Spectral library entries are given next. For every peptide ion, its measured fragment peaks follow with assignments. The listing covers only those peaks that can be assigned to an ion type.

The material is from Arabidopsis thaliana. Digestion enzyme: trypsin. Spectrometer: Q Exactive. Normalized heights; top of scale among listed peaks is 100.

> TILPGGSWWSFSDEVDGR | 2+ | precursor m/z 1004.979
1. 575.286/7 y5+
2. 671.294/4 int(PGGSWW)
3. 690.310/3 y6+
4. 777.350/9 y7+
5. 841.368/48 y15++
6. 897.915/13 y16++
7. 924.413/10 y8+
8. 1011.444/29 y9+
9. 1197.522/31 y10+
10. 1383.605/14 y11+
11. 1527.667/5 y13+
12. 1584.677/18 y14+
13. 1681.733/100 y15+
Confidence: almost certain, 99%